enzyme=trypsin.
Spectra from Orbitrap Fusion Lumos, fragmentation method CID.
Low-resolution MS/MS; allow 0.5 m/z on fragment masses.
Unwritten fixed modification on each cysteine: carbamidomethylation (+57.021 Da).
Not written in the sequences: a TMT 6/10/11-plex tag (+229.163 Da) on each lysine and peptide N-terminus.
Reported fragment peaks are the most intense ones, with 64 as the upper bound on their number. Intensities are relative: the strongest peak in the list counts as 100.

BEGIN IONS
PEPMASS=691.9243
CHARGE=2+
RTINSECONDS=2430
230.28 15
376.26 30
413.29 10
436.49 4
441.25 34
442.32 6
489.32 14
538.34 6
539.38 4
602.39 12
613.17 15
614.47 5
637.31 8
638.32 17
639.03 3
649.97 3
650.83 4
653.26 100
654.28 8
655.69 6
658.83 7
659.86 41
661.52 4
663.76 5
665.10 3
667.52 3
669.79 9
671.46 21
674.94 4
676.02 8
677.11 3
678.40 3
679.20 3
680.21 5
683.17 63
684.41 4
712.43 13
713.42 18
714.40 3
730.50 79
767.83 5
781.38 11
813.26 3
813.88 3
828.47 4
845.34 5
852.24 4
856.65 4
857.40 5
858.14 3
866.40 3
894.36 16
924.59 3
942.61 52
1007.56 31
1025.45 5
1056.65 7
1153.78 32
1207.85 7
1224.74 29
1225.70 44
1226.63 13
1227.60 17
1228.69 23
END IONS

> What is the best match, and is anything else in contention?
PNPDQLLK, probability 0.99

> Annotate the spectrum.
653.26: b4; 730.50: y4; 683.17: prec-H2O++; 942.61: y6; 441.25: b2; 1007.56: b7; 376.26: y1; 713.42: y4-NH3; 894.36: b6; 489.32: y2; 712.43: y4-H2O; 602.39: y3; 781.38: b5; 413.29: a2; 654.28: b4 isotope; 1056.65: y7; 538.34: b3; 442.32: b2 isotope; 828.47: y5-NH3; 924.59: y6-H2O; 714.40: y4-NH3 isotope